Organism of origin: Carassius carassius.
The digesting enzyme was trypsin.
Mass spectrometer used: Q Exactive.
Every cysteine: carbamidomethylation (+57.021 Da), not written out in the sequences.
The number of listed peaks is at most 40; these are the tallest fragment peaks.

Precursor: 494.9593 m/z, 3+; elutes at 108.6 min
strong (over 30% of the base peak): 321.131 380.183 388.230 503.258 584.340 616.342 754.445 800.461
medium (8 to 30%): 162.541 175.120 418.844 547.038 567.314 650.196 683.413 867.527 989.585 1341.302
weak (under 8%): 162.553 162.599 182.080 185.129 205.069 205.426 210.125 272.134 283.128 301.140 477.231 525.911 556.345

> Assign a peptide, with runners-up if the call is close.
1) KLDNLVAILDVNR | 0.99

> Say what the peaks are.
y1 = 175.12; AI internal = 185.13; y2-NH3 = 272.13; y3 = 388.23; y4 = 503.26; a5 = 556.35; b5-NH3 = 567.31; b5 = 584.34; y5 = 616.34; b6 = 683.41; b7 = 754.45; y7 = 800.46; b8 = 867.53

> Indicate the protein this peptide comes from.
Transketolase (LOC113094719, A0A6P6P4Q0, Carassius auratus), residues 173 to 185; the same sequence is also encoded elsewhere (other genes: 1).

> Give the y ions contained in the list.
y1, y3, y4, y5 and y7.